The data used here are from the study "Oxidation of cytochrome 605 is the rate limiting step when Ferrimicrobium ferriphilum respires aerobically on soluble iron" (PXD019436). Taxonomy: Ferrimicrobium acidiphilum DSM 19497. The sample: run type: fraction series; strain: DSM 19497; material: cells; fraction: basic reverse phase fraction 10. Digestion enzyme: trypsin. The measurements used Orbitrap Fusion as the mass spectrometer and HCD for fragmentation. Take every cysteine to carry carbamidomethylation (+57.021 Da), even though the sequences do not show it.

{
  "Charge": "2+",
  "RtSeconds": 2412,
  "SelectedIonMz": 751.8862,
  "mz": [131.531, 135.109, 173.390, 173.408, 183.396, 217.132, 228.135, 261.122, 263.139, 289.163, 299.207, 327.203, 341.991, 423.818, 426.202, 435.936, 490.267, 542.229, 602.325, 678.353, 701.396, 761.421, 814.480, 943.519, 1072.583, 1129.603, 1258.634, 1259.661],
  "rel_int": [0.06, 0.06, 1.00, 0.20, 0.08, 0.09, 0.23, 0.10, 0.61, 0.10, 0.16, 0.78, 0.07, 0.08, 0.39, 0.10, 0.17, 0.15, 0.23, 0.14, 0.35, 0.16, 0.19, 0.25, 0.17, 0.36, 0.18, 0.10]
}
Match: FPEWEIVVVDGGR (confident)
Calculated mass: 1501.7565 Da
Mass error: +0.9 ppm
Intensity explained: 31%
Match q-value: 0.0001
Taxon: Ferrimicrobium acidiphilum
Neutral mass: 1501.758 Da
Residues the ladder does not order: V8-D10, G11-R13
Identified fragments:
289.163 y3
602.325 y6
701.396 y7
814.480 y8
943.519 y9
1129.603 y10
1258.634 y11
678.353 y12²⁺
217.132 a2
542.229 int(PEWE)